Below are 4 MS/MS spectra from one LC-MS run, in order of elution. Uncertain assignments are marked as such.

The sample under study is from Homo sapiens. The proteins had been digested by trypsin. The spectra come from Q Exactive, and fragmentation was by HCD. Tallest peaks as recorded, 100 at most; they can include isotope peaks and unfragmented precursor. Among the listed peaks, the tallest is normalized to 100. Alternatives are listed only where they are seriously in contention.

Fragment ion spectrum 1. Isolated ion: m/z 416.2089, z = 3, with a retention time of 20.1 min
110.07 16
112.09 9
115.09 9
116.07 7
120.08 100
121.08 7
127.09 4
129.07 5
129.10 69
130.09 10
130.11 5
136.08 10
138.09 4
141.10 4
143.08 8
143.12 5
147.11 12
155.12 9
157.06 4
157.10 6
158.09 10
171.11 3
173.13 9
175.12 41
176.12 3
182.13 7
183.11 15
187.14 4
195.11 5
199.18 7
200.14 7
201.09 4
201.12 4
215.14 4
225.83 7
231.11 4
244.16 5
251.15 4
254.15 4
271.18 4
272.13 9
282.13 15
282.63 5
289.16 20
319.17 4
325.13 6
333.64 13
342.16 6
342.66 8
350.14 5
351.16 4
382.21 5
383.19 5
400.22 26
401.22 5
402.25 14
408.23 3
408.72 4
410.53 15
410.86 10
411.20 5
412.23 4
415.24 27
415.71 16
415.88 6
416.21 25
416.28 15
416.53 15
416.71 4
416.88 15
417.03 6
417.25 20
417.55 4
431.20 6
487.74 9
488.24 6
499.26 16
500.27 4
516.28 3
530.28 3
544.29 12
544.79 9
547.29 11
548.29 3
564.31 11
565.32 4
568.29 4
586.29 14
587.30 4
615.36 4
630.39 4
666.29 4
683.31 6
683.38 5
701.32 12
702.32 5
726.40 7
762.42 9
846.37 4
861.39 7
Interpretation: KAAEFNSN(-nh3)LNR (prob. 0.70)
Neutral mass: 1245.605 Da
Fragment matches:
112.09 immonium R-NH3
115.09 AA-CO internal
120.08 immonium F
121.08 immonium F 13C
127.09 b3-H2O++
143.08 AA internal
158.09 y1-NH3+
175.12 y1+
176.12 y1+ 13C
182.13 b2-H2O+
183.11 b2-NH3+
200.14 b2+
201.09 AE internal
254.15 b3-NH3+
271.18 b3+
272.13 y2-NH3+
289.16 y2+
342.16 y6-NH3++
382.21 b4-H2O+
383.19 b4-NH3+
400.22 b4+
401.22 b4+ 13C
402.25 y3+
410.53 parent-NH3+++
410.86 parent-NH3+++ 13C
411.20 parent-NH3+++ 13C2
499.26 y4+
500.27 y4+ 13C
547.29 b5+
548.29 b5+ 13C
568.29 y5-H2O+
586.29 y5+
587.30 y5+ 13C
683.31 y6-NH3+

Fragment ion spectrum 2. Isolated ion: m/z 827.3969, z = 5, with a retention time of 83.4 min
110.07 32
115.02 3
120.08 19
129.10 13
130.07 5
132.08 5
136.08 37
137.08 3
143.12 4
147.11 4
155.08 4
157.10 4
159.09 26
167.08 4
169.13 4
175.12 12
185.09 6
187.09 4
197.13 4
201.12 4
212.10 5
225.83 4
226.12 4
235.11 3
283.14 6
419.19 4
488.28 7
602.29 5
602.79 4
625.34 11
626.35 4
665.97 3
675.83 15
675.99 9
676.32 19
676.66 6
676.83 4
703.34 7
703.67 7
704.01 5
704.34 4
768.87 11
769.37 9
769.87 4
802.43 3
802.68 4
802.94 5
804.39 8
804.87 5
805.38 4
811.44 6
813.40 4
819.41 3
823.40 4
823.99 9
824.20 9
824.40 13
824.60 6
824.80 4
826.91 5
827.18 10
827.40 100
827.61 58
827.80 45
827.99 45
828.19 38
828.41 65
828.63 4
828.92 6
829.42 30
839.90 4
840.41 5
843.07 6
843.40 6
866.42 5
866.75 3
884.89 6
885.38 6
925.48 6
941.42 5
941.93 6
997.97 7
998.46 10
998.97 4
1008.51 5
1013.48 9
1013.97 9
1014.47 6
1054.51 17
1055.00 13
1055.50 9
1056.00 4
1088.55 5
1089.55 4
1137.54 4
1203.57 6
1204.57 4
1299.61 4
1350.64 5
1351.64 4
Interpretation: NPDLHEDN(deam)VTEQTHHIIIPSYAAWFDYNSVHAIER (prob. 0.55); or N(deam)PDLHEDNVTEQTHHIIIPSYAAWFDYNSVHAIER (prob. 0.10); or NPDLHEDNVTEQ(deam)THHIIIPSYAAWFDYNSVHAIER (prob. 0.10)
Neutral mass: 4131.948 Da
Fragment matches for the leading candidate:
110.07 immonium H
120.08 immonium F
136.08 immonium Y
137.08 immonium Y 13C
157.10 PS-CO internal
159.09 immonium W
167.08 PS-H2O internal
175.12 y1+
185.09 PS internal
201.12 VT internal
212.10 b2+
235.11 YA internal
419.19 PSYA internal
488.28 y4+
602.29 y10++
602.79 y10++ 13C
625.34 y5+
626.35 y5+ 13C
675.83 y11++
675.99 y17+++
676.32 y17+++ 13C
676.66 y17+++ 13C2
703.34 b18+++
703.67 b18+++ 13C
704.01 b18+++ 13C2
704.34 b18+++ 13C3
768.87 y12++
769.37 y12++ 13C
769.87 y12++ 13C2
804.39 y13++
811.44 y7+
823.99 parent-NH3^5
824.20 parent-NH3^5 13C
824.40 parent-NH3^5 13C2
824.60 parent-NH3^5 13C3
827.40 parent^5
839.90 y14++
840.41 y14++ 13C
866.42 b23+++
866.75 b23+++ 13C
884.89 b15++
925.48 y8+
941.42 b16++
941.93 b16++ 13C
997.97 b17++
998.46 b17++ 13C
998.97 b17++ 13C2
1013.48 y17++
1013.97 y17++ 13C
1014.47 y17++ 13C2
1054.51 b18++
1088.55 y9+
1089.55 y9+ 13C
1137.54 b20-H2O++
1203.57 y10+
1204.57 y10+ 13C
1350.64 y11+
1351.64 y11+ 13C

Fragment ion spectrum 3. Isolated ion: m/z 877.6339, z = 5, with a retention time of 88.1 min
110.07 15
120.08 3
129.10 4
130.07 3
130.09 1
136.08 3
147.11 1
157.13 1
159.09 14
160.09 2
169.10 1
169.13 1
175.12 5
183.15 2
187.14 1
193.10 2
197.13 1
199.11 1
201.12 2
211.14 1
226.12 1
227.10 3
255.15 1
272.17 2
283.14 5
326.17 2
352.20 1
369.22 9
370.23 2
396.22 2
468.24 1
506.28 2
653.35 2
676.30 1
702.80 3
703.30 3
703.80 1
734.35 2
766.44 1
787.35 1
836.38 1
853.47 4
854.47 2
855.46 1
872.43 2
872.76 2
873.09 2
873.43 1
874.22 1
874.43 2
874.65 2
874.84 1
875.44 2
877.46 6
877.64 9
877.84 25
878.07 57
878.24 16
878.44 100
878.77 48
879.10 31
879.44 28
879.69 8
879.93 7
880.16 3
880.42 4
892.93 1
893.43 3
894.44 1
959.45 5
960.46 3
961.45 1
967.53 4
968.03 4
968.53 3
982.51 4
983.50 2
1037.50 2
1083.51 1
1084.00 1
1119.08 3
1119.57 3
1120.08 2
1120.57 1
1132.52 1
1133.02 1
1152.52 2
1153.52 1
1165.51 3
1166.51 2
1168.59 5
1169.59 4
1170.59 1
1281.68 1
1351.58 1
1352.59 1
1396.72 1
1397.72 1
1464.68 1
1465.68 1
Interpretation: RTFPLC(cam)FDDHDPAVIHENASQPEVLVPIRLDMEID(-h2o)GQK (prob. 0.20); or RTFPLC(cam)FDDHDPAVIHENASQPEVLVPIRLDME(-h2o)IDGQK (prob. 0.10); or RTFPLC(cam)FDDHDPAVIHENASQPEVLVPIRLD(-h2o)MEIDGQK (prob. 0.05)
Neutral mass: 4383.133 Da
Fragment matches for the leading candidate:
110.07 immonium H
120.08 immonium F
129.10 y1-H2O+
130.09 y1-NH3+
147.11 y1+
326.17 PEV internal
702.80 b11++
703.30 b11++ 13C
703.80 b11++ 13C2
836.38 b14++
874.22 parent-NH3^5
874.43 parent-NH3^5 13C
877.64 parent^5
877.84 parent^5 13C
892.93 b15++
893.43 b15++ 13C
967.53 y17++
968.03 y17++ 13C
968.53 y17++ 13C2
1037.50 b8+
1152.52 b9+
1153.52 b9+ 13C
1168.59 y10-H2O+
1169.59 y10-H2O+ 13C
1170.59 y10-H2O+ 13C2
1281.68 y11-H2O+
1396.72 y12+
1397.72 y12+ 13C

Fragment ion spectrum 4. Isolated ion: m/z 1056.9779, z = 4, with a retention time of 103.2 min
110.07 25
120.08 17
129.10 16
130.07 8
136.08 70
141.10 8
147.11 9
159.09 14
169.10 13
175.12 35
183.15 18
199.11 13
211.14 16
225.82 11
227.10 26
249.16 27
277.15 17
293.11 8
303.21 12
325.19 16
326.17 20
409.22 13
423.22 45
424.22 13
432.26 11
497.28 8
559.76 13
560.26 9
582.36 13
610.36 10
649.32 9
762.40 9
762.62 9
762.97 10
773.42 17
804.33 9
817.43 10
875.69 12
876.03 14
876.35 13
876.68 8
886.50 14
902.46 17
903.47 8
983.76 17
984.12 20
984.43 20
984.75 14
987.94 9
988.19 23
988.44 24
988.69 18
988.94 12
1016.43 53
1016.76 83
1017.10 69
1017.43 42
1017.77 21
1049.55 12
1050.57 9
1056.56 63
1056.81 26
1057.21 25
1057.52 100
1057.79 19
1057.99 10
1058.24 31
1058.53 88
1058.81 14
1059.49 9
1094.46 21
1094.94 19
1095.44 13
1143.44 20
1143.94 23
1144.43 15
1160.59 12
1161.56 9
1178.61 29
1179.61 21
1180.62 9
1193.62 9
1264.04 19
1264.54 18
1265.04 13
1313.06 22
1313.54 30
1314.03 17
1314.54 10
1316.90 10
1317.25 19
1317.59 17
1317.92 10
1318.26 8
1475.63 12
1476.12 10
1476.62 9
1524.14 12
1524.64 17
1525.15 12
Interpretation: YLPLNTALYEPPLDPELPALDS(ph)DGDSDDGEDGRGDEKR (prob. 0.75)
Neutral mass: 4223.882 Da
Fragment matches:
136.08 immonium Y
175.12 y1+
249.16 a2+
277.15 b2+
303.21 y2+
325.19 PLN internal
326.17 PLD internal
409.22 y7++
423.22 PPLD internal
424.22 PPLD internal 13C
432.26 y3+
559.76 y10++
560.26 y10++ 13C
649.32 PPLDPE internal
762.62 y21+++
773.42 b7+
804.33 y15++
817.43 y7+
875.69 y24+++
876.03 y24+++ 13C
886.50 b8+
987.94 y36++++
988.19 y36++++ 13C
988.44 y36++++ 13C2
988.69 y36++++ 13C3
1016.43 y28+++
1016.76 y28+++ 13C
1017.10 y28+++ 13C2
1017.43 y28+++ 13C3
1049.55 b9+
1094.46 y21-H3PO4++
1143.44 y21++
1143.94 y21++ 13C
1178.61 b10+
1179.61 b10+ 13C
1180.62 b10+ 13C2
1264.04 y24-H3PO4++
1264.54 y24-H3PO4++ 13C
1265.04 y24-H3PO4++ 13C2
1313.06 y24++
1316.90 y36+++
1317.25 y36+++ 13C
1317.59 y36+++ 13C2
1317.92 y36+++ 13C3
1475.63 y27++
1476.12 y27++ 13C
1476.62 y27++ 13C2
1524.14 y28++
1524.64 y28++ 13C
1525.15 y28++ 13C2